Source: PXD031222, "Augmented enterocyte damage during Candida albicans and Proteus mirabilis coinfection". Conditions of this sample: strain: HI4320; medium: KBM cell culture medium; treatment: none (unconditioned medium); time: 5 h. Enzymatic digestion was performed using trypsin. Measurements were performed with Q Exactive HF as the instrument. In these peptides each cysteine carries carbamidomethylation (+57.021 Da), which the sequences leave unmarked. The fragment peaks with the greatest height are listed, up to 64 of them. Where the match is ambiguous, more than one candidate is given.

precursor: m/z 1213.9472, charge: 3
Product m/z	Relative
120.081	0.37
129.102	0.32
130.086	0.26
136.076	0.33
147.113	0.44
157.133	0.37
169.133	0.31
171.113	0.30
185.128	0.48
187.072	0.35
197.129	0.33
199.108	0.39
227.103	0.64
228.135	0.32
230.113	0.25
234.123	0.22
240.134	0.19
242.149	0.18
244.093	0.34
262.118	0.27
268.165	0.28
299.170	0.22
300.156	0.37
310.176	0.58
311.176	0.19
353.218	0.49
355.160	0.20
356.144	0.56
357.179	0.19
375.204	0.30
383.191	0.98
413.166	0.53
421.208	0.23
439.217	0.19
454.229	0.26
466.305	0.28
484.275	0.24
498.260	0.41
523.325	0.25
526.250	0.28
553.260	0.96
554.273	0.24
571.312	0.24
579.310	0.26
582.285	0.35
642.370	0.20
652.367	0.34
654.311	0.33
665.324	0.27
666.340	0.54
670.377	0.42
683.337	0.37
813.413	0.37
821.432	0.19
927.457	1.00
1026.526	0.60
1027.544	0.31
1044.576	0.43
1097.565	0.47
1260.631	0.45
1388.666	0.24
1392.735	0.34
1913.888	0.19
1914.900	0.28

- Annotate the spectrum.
  147.113 → y1+ +K
310.176 → y2+ +Y
439.217 → y3+ +E
553.260 → y4+ +N
666.340 → y5+ +I
813.413 → y6+ +F
927.457 → y7+ +N
1026.526 → y8+ +V
1097.565 → y9+ +A
1260.631 → y10+ +Y
1388.666 → y11+ +Q
185.128 → b2+ +AI
484.275 → b5+ +LGE
571.312 → b6+ +S
670.377 → b7+ +V
1044.576 → b10+ +INF
129.102 → y1-H2O+
130.086 → y1-NH3+
421.208 → y3-H2O+
652.367 → b7-H2O+
1027.544 → b10-NH3+
157.133 → a2+
169.133 → PV-CO internal
171.113 → LG internal
187.072 → GE internal
197.129 → PV internal
199.108 → TP internal
227.103 → PE internal
228.135 → IN internal
230.113 → QT internal
234.123 → NF-CO internal
242.149 → IQ internal
244.093 → NE internal
262.118 → NF internal
268.165 → PVA internal
299.170 → GIQ internal
300.156 → LGE internal
356.144 → PEE internal
357.179 → INE internal
375.204 → INF internal
383.191 → PVAD internal
413.166 → PEEG internal
454.229 → PVADA internal
526.250 → PEEGI internal
582.285 → PVADAQ internal
654.311 → PEEGIQ internal
120.081 → F immonium
136.076 → Y immonium

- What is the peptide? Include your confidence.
  AILGESVINFPVADAQTPEEGIQYAVNFINEYK - 0.99

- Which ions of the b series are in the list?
  b2, b5, b6, b7 and b10.